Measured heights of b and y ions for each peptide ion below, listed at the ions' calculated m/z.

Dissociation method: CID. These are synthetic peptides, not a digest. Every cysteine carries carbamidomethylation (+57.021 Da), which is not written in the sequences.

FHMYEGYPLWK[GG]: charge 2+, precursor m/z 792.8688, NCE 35
261.156:0.15 (y1);
285.135:0.11 (b2);
416.175:0.09 (b3);
447.235:0.30 (y2);
560.319:0.03 (y3);
579.238:0.05 (b4);
657.372:1.00 (y4);
662.795:0.01 (b10++);
708.281:0.11 (b5);
719.335:0.04 (y10++);
765.302:0.06 (b6);
820.435:0.03 (y5);
877.457:0.10 (y6);
928.366:0.76 (b7);
1006.499:0.05 (y7);
1025.419:0.02 (b8);
1138.503:0.25 (b9);
1169.563:0.07 (y8);
1300.603:0.13 (y9);
1324.582:0.27 (b10)

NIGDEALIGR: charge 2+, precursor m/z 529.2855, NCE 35
175.119:0.04 (y1);
228.134:0.21 (b2);
232.140:0.14 (y2);
285.156:0.02 (b3);
345.224:0.15 (y3);
400.183:0.06 (b4);
415.722:0.06 (y8++);
458.309:0.15 (y4);
472.264:0.07 (y9++);
600.262:0.03 (b6);
658.388:0.07 (y6);
713.346:0.05 (b7);
773.415:0.06 (y7);
826.430:0.07 (b8);
830.437:1.00 (y8);
883.452:0.02 (b9)

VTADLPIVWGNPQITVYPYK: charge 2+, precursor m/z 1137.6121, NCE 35
407.229:0.21 (y3);
500.271:0.07 (b5);
570.292:0.34 (y4);
597.324:0.03 (b6);
669.361:0.04 (y5);
710.408:0.07 (b7);
770.408:0.28 (y6);
782.912:0.02 (y13++);
809.477:0.15 (b8);
883.492:0.07 (y7);
887.980:0.20 (y15++);
944.522:0.13 (y16++);
995.556:0.31 (b9);
1011.551:0.02 (y8);
1052.578:0.10 (b10);
1088.078:0.01 (y19++);
1108.604:0.49 (y9);
1166.620:0.13 (b11);
1222.647:0.26 (y10);
1263.673:0.01 (b12);
1279.668:1.00 (y11);
1391.732:0.01 (b13);
1465.747:0.80 (y12);
1504.816:0.13 (b14);
1564.816:0.24 (y13);
1605.864:0.02 (b15);
1677.900:0.03 (y14);
1704.932:0.14 (b16);
1774.953:0.28 (y15);
1867.995:0.12 (b17)

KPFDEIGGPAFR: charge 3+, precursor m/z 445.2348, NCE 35
175.119:0.01 (y1);
226.155:0.02 (b2);
245.642:1.00 (y4++);
274.153:0.34 (y5++);
302.664:0.52 (y6++);
309.150:0.02 (b5++);
322.187:0.10 (y2);
359.206:0.09 (y7++);
365.692:0.23 (b6++);
393.224:0.14 (y3);
394.203:0.25 (b7++);
422.714:0.29 (b8++);
423.727:0.20 (y8++);
471.240:0.01 (b9++);
490.277:0.53 (y4);
506.759:0.04 (b10++);
547.299:0.21 (y5);
554.775:0.02 (y10++);
603.301:0.05 (y11++);
604.320:0.70 (y6);
617.293:0.45 (b5);
717.404:0.02 (y7);
730.377:0.35 (b6);
787.398:0.14 (b7);
844.420:0.15 (b8);
846.447:0.01 (y8)